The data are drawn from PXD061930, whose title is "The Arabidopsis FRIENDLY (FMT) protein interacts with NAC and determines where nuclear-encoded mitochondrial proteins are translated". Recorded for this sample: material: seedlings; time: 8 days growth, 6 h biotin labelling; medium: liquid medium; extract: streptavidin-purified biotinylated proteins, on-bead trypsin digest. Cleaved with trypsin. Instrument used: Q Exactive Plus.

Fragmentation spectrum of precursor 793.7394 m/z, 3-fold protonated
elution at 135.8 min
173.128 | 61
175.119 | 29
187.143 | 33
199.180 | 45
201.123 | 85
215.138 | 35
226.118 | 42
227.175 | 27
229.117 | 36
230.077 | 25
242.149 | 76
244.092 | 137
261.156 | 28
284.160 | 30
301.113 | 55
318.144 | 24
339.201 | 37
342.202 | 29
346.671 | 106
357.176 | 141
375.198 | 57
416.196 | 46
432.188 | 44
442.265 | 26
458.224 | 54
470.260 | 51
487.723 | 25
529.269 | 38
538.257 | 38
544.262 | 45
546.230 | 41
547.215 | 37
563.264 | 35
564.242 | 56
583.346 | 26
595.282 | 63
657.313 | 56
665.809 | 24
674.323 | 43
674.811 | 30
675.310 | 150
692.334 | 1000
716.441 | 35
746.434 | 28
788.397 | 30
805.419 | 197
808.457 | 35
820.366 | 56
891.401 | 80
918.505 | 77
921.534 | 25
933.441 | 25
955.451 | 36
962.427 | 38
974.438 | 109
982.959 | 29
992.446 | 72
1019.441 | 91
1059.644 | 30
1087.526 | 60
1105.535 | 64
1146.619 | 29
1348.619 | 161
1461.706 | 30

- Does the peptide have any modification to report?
  The answer is no.

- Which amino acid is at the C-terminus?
  K, that is, lysine.

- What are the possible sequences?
  VGMQFEQATLQDLLIPGYNNK (0.99)

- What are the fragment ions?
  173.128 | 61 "?"
175.119 | 29 "?"
187.143 | 33 "int. TL-CO"
199.180 | 45 "int. LL-CO"
201.123 | 85 "int. DL-CO"
215.138 | 35 "int. TL"
226.118 | 42 "?"
227.175 | 27 "int. LL"
229.117 | 36 "int. DL"
230.077 | 25 "?"
242.149 | 76 "int. LQ"
244.092 | 137 "int. QD"
261.156 | 28 "y2+"
284.160 | 30 "?"
301.113 | 55 "?"
318.144 | 24 "int. PGY"
339.201 | 37 "?"
342.202 | 29 "int. DLL"
346.671 | 106 "y6++"
357.176 | 141 "int. LQD"
375.198 | 57 "y3+"
416.196 | 46 "b4+"
432.188 | 44 "int. PGYN"
442.265 | 26 "?"
458.224 | 54 "int. TLQD"
470.260 | 51 "int. LQDL"
487.723 | 25 "?"
529.269 | 38 "?"
538.257 | 38 "y4+"
544.262 | 45 "?"
546.230 | 41 "int. PGYNN"
547.215 | 37 "?"
563.264 | 35 "b5+"
564.242 | 56 "?"
583.346 | 26 "?"
595.282 | 63 "y5+"
657.313 | 56 "?"
665.809 | 24 "?"
674.323 | 43 "?"
674.811 | 30 "?"
675.310 | 150 "y6-NH3+"
692.334 | 1000 "y6+"
716.441 | 35 "?"
746.434 | 28 "?"
788.397 | 30 "y7-NH3+"
805.419 | 197 "y7+"
808.457 | 35 "?"
820.366 | 56 "b7+"
891.401 | 80 "b8+"
918.505 | 77 "y8+"
921.534 | 25 "?"
933.441 | 25 "?"
955.451 | 36 "?"
962.427 | 38 "?"
974.438 | 109 "b9-H2O+"
982.959 | 29 "?"
992.446 | 72 "b9+"
1019.441 | 91 "?"
1059.644 | 30 "?"
1087.526 | 60 "b10-H2O+"
1105.535 | 64 "b10+"
1146.619 | 29 "y10+"
1348.619 | 161 "b12+"
1461.706 | 30 "b13+"

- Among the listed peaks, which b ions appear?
  b4, b5, b7, b8, b9, b10, b12 and b13.

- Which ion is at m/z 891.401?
  That peak, m/z 891.401, is b8+: the first 8 residues (VGMQFEQA), charge 1+.

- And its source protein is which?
  Root phototropism protein 3 (RPT3, Q9FMF5), residues 420 to 440 (shared; other genes: 3).